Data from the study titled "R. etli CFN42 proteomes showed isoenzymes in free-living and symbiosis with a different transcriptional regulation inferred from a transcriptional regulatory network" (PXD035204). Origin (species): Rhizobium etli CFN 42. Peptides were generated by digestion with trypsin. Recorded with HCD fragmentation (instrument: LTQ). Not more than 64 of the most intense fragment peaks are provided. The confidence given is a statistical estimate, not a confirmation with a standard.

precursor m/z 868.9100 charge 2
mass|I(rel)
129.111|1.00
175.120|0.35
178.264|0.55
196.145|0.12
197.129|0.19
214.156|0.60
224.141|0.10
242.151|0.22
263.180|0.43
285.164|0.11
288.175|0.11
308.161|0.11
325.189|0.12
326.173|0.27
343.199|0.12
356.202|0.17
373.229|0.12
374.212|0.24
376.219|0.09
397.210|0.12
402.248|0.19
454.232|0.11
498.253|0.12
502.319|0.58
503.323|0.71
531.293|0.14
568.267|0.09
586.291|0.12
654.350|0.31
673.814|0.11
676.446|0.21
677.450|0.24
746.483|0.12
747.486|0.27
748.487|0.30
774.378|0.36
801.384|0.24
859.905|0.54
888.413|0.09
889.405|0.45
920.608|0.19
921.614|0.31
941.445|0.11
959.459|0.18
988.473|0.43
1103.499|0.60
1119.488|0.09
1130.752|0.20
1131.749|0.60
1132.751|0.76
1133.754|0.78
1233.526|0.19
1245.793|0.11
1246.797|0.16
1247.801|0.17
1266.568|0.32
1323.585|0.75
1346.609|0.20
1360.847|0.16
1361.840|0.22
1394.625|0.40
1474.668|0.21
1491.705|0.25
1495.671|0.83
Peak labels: 175.120 (y1+ +R), 402.248 (y4+ +GAV), 531.293 (y5+ +E), 774.378 (y7+ +NE), 889.405 (y8+ +D), 988.473 (y9+ +V), 1103.499 (y10+ +D), 1266.568 (y11+ +Y), 1323.585 (y12+ +G), 1394.625 (y13+ +A), 1495.671 (y14+ +T), 242.151 (b2+ +QI), 343.199 (b3+ +T), 224.141 (b2-H2O+), 325.189 (b3-H2O+), 326.173 (b3-NH3+), 397.210 (b4-NH3+), 454.232 (b5-NH3+), 214.156 (a2+), 859.905 (precursor-H2O++)
Rank 1: QITAGYDVDNEEGAVR
Posterior probability: 99%
Precursor mass error: +2.4 ppm
Bond coverage: 11 of 15
Protein: Porin (ropAch1, Q2KAI4)
Taxon: Rhizobium etli
Measured neutral mass: 1735.805 Da
Peptide ends: one end was not made by the enzyme
Residues the ladder does not order: Q1-I2, N10-E11, G13-V15